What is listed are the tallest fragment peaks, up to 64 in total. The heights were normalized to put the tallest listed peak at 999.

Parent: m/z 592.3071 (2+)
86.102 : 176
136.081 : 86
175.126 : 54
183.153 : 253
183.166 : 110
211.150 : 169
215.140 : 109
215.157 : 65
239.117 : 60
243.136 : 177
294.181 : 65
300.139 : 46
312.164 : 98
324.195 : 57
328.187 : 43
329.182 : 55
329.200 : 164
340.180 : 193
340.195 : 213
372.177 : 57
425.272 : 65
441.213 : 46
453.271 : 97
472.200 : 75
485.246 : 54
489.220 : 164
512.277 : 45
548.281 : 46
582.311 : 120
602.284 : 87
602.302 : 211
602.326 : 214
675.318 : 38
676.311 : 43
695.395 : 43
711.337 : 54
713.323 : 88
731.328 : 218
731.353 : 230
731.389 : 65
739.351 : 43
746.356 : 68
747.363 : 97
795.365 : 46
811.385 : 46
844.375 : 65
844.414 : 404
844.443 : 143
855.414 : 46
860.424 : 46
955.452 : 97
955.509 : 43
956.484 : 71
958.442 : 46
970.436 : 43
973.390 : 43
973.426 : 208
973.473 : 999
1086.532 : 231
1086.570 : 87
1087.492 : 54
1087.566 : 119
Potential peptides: {"PLELELC[Carbamidomethyl]PGR": "99%"}
Monoisotopic mass: 1182.6067 Da | Error: -5.9 ppm | Share of listed intensity explained: 42% | Organism: Homo sapiens | Measured neutral mass: 1182.600 Da | Order not shown by the fragments: P8-R10
Peaks accounted for:
- 183.153: a2
- 312.164: y3-NH3
- 340.180: b3
- 372.177: int(ELE)
- 425.272: a4
- 453.271: b4
- 472.200: y4-NH3
- 489.220: y4
- 582.311: b5
- 602.302: y5
- 695.395: b6
- 731.353: y6
- 844.443: y7
- 855.414: b7
- 955.452: y8-H2O
- 973.473: y8
- 1086.570: y9
- 1087.566: y9+i

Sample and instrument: Sample origin: Homo sapiens. Experimental condition: strain: induced pluripotent stem cell line 606A1, passage 46; material: cell lysate. Peptides were generated by digestion with trypsin. Spectra were acquired on TripleTOF 5600.